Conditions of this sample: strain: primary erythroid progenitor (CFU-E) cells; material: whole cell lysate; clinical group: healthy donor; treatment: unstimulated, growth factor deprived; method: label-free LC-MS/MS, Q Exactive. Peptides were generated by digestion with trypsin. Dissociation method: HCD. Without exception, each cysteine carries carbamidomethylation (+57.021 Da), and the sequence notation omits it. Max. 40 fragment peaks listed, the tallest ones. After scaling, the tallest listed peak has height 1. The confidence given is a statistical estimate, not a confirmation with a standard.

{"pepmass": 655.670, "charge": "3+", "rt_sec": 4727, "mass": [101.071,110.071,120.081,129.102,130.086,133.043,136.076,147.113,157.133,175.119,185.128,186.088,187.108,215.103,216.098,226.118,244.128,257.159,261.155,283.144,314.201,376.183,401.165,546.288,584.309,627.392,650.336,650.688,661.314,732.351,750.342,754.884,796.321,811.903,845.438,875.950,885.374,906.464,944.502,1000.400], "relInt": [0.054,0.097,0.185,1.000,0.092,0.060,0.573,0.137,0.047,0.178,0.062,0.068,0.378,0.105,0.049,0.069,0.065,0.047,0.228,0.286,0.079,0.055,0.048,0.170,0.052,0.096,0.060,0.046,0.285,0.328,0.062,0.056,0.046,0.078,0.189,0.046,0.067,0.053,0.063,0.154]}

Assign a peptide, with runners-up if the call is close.
DVKDGKYSQVLAN[+0.9840]GLDNK
Reliability: 0.99

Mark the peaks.
y1: 147.113
y2: 261.155
y3: 376.183
y5: 546.288
y6: 661.314
y7: 732.351
y8: 845.438
y9: 944.502
y15++: 811.903
y16++: 875.950
b2: 215.103
y1-H2O: 129.102
y1-NH3: 130.086
y2-NH3: 244.128
a2: 187.108
int. LA-CO: 157.133
int. LA: 185.128
int. SQ: 216.098
int. N[+0.9840]GLD: 401.165
imm. Q: 101.071
imm. Y: 136.076